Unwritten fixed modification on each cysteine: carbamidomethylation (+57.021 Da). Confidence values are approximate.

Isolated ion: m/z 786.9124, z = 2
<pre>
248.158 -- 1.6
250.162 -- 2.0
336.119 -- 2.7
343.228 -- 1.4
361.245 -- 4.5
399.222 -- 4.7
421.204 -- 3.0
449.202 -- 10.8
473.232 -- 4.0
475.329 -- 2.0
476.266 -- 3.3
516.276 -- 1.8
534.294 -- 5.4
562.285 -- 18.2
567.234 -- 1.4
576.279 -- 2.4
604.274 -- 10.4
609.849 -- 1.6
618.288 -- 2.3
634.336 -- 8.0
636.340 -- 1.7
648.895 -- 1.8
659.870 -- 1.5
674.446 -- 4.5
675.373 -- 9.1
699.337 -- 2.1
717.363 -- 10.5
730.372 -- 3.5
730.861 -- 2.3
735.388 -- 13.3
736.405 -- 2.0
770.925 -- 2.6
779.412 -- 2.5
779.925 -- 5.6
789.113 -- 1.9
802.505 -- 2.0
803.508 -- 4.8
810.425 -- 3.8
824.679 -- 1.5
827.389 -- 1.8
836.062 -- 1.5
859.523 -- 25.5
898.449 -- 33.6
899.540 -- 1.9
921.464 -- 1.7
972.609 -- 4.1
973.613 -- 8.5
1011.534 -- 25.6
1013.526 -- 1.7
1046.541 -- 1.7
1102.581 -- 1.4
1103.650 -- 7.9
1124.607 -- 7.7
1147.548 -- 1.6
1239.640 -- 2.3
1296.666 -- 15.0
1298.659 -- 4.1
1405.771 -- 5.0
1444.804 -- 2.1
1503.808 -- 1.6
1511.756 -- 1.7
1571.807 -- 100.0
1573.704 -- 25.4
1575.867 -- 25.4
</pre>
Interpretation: IYGDIIYTSAK(hib)DK
Conf.: 0.85
Could also be: none in contention
Error: +1.2 ppm | Explained intensity: 35% | Cleavages seen: 9 of 12 | Residues the ladder does not order: S9-A10, K11-K13
Peak annotations:
336.119	internal YGD
399.222	internal GDII
421.204	a4
449.202	b4
476.266	y3
534.294	a5
562.285	b5
634.336	y5
675.373	b6
730.372	y12++
735.388	y6
898.449	y7
921.464	b8-H2O
1011.534	y8
1124.607	y9
1239.640	y10
1296.666	y11

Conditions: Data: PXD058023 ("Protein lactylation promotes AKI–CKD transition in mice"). The sample material stems from Mus musculus. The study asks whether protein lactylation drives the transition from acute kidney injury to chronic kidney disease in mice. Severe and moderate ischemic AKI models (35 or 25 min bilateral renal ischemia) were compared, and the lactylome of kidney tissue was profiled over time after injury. Kidney tissue ground in liquid nitrogen and lysed in 8 M urea with deacetylase inhibitors (NAM, TSA). Proteins reduced with DTT, alkylated with iodoacetamide and digested with trypsin. Lactyl-lysine peptides enriched, analysed by LC-MS/MS on a timsTOF Pro. Recorded for this sample: material: kidney. Proteins were proteolysed with trypsin. Acquisition instrument: timsTOF Pro. Fragment m/z values are singly charged equivalents where a charge could be assigned, and as recorded otherwise.